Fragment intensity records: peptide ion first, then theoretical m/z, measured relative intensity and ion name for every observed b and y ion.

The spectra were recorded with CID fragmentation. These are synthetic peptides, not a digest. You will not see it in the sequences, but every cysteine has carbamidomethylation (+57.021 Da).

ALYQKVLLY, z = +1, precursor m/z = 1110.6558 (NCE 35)
476.25/3(b4) 604.35/5(b5) 635.41/2(y5) 703.41/24(b6) 763.47/1(y6) 816.50/32(b7) 926.53/1(y7) 929.58/100(b8)

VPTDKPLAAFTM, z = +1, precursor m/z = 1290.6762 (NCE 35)
413.20/2(b4) 541.30/12(b5) 638.35/2(b6) 653.33/2(y6) 750.39/39(y7) 751.43/18(b7) 822.47/45(b8) 878.48/34(y8) 893.51/64(b9) 993.51/11(y9)
1040.58/100(b10) 1094.56/22(y10) 1141.63/72(b11) 1191.61/11(y11)

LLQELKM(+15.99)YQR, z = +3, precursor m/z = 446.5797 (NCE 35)
227.18/9(b2) 355.23/2(b3) 371.19/6(y5++) 427.73/7(y6++) 436.75/3(b7++) 466.24/1(y3) 484.28/1(b4) 492.25/10(y7++) 556.28/100(y8++) 613.28/11(y4)

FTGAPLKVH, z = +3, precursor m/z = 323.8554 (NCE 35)
156.08/2(y1) 249.12/14(b2) 297.19/26(y5++) 306.14/100(b3) 332.71/1(y6++) 361.22/46(y7++) 383.24/2(y3) 411.75/32(y8++) 593.38/3(y5)

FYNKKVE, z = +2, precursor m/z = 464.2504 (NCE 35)
148.06/14(y1) 247.13/12(y2) 309.18/9(y5++) 311.14/19(b2) 341.19/2(b5++) 375.22/14(y3) 390.72/100(y6++) 425.18/6(b3) 503.32/13(y4) 553.28/5(b4)
617.36/80(y5) 681.37/16(b5) 780.44/31(b6)

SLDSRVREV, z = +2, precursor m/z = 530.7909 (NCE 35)
201.12/2(b2) 316.15/1(b3) 373.22/100(y6++) 403.23/2(y3) 407.73/7(b7++) 430.73/7(y7++) 472.25/11(b8++) 487.27/3(y8++) 502.30/6(y4) 559.28/2(b5)

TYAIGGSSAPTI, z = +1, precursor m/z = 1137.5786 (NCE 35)
330.20/9(y3) 449.24/2(b4) 488.27/5(y5) 563.28/5(b6) 575.30/7(y6) 632.33/21(y7) 650.31/5(b7) 689.35/23(y8) 737.35/7(b8) 802.43/23(y9)
808.38/100(b9) 873.47/19(y10) 905.44/2(b10) 1006.48/16(b11)